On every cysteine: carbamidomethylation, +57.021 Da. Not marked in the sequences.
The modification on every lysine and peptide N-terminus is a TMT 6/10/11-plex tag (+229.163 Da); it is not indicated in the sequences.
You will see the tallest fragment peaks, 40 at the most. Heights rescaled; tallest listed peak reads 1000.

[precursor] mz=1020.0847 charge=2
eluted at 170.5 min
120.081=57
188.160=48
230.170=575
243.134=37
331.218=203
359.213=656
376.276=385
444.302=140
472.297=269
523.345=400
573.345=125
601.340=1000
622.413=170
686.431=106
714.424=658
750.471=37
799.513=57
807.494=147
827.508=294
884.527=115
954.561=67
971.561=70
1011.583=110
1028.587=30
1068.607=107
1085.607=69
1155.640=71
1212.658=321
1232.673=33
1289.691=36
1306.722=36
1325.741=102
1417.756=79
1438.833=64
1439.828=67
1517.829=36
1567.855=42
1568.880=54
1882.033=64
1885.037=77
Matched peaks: 376.276 y1 +K, 523.345 y2 +F, 622.413 y3 +V, 750.471 y4 +Q, 807.494 y5 +G, 954.561 y6 +F, 1011.583 y7 +G, 1068.607 y8 +G, 1155.640 y9 +S, 1212.658 y10 +G, 1325.741 y11 +I, 1438.833 y12 +L, 1567.855 y13 +E, 359.213 b1 +E, 472.297 b2 +I, 601.340 b3 +E, 714.424 b4 +L, 827.508 b5 +I, 884.527 b6 +G, 971.561 b7 +S, 1028.587 b8 +G, 1085.607 b9 +G, 1232.673 b10 +F, 1289.691 b11 +G, 1417.756 b12 +Q, 331.218 a1, 444.302 a2, 573.345 a3, 686.431 a4, 799.513 a5, 243.134 internal IE, 120.081 Imm-F, 230.170 tag ion, 1439.828 y12 M+1
Match: EIELIGSGGFGQVFK, probability 99%
Modified residues: only the fixed ones | Elemental formula: C89[13C]8H153N19[15N]2O26 | Monoisotopic mass: 2038.1505 Da | Backbone bonds with an ion: 14 of 14 | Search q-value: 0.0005 | Source protein: Interferon-induced, double-stranded RNA-activated protein kinase (EIF2AK2, P19525) | Observed mass: 2038.155 Da | Residues the ladder does not order: none

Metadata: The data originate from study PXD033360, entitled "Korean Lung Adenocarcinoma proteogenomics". The sample originates from Homo sapiens. Sample conditions: material: lung tissue; clinical group: never-smoker lung adenocarcinoma without EGFR or ALK alteration; extract: tryptic peptides, high-pH reversed-phase fraction, global proteome; fraction: 7. Protein cleavage by trypsin. Instrument and fragmentation method: Q Exactive, HCD.